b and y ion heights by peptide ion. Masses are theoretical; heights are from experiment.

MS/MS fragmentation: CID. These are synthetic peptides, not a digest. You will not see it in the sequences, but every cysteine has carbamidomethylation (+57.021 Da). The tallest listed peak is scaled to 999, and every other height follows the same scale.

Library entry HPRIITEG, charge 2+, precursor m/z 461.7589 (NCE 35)
205.082: 30 y2
235.119: 90 b2
252.656: 10 b4(2+)
306.130: 90 y3
309.198: 50 b5(2+)
359.722: 170 b6(2+)
391.220: 10 b3
393.229: 160 y7(2+)
419.214: 10 y4
424.243: 769 b7(2+)
504.304: 30 b4
617.388: 210 b5
688.399: 90 y6
718.436: 70 b6
785.452: 999 y7

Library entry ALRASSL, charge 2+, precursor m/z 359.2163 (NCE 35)
132.102: 440 y1
185.128: 180 b2
206.637: 10 b4(2+)
219.134: 380 y2
250.153: 30 b5(2+)
267.156: 20 y5(2+)
293.669: 300 b6(2+)
306.166: 40 y3
323.698: 90 y6(2+)
341.230: 629 b3
377.203: 90 y4
412.267: 20 b4
499.299: 490 b5
533.304: 490 y5
586.331: 999 b6
646.388: 20 y6

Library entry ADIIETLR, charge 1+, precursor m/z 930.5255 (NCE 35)
300.155: 20 b3
389.251: 80 y3
413.239: 10 b4
631.377: 10 y5
643.330: 20 b6
744.461: 999 y6

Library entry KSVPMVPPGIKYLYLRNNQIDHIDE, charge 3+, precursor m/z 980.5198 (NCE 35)
315.203: 20 b3
513.230: 70 y4
628.257: 30 y5
642.364: 70 b6
741.341: 20 y6
821.913: 20 y13(2+)
843.986: 20 b15(2+)
869.400: 10 y7
893.491: 130 b9
903.444: 20 y14(2+)
922.037: 20 b16(2+)
1036.080: 10 b18(2+)
1052.545: 30 y17(2+)
1097.486: 20 y9
1100.109: 40 b19(2+)
1101.071: 50 y18(2+)
1149.598: 699 y19(2+)
1156.651: 120 b20(2+)
1199.132: 70 y20(2+)
1214.164: 220 b21(2+)
1253.587: 10 y10
1264.652: 50 y21(2+)
1282.694: 30 b22(2+)
1313.178: 999 y22(2+)
1362.713: 50 y23(2+)
1406.229: 90 y24(2+)
1529.734: 10 y12

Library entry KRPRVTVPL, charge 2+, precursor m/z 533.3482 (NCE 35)
229.155: 673 y2
269.682: 82 b4(2+)
285.203: 245 b2
319.216: 20 b5(2+)
328.223: 41 y3
369.740: 61 b6(2+)
419.275: 347 b7(2+)
467.801: 387 b8(2+)
469.301: 285 y8(2+)
637.426: 41 b5
781.493: 999 y7
837.542: 102 b7

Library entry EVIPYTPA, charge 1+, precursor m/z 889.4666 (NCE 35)
288.155: 20 y3
548.271: 749 y5
602.318: 30 b5
661.356: 70 y6
703.366: 999 b6
800.419: 10 b7

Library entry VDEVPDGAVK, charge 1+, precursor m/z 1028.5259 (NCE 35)
344.145: 30 b3
374.240: 310 y4
443.214: 20 b4
489.267: 20 y5
586.320: 999 y6
685.388: 260 y7
712.315: 10 b7
783.352: 190 b8
814.430: 559 y8
882.420: 130 b9
929.457: 30 y9